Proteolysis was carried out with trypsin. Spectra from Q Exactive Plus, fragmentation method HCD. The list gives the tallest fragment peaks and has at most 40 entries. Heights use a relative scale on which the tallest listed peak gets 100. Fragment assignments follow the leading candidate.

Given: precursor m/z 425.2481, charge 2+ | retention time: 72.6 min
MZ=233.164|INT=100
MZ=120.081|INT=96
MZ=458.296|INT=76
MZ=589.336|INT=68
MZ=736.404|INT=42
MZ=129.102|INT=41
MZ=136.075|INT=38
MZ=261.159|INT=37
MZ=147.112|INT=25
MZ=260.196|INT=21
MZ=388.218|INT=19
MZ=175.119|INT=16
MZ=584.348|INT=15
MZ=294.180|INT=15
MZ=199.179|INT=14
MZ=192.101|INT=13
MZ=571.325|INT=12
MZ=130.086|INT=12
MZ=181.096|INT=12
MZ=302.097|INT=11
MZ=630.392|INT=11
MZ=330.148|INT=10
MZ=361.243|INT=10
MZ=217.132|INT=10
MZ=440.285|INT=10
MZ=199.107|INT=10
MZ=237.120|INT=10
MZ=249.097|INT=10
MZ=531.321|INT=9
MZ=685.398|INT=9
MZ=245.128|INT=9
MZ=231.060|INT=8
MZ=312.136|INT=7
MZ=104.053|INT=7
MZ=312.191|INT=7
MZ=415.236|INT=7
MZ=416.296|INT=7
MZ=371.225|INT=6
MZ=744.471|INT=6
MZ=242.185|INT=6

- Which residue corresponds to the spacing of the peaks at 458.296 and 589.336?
  With a residue mass of 131.040, methionine (M) matches the gap of 131.040.

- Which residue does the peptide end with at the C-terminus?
  Lysine (K).

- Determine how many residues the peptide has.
  7 residues long.

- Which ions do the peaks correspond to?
  147.112: y1, 260.196: y2, 361.243: y3, 458.296: y4, 589.336: y5, 736.404: y6, 261.159: b2, 129.102: y1-H2O, 130.086: y1-NH3, 242.185: y2-H2O, 440.285: y4-H2O, 571.325: y5-H2O, 233.164: a2, 181.096: int. PT-H2O, 199.107: int. PT, 294.180: int. PTI-H2O, 312.136: int. MPT-H2O, 312.191: int. PTI, 330.148: int. MPT, 104.053: imm(M), 120.081: imm(F)

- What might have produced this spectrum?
  LFMPTIK - secure

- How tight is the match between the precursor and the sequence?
  We calculate m/z 425.2488, so the error is -1.6 ppm.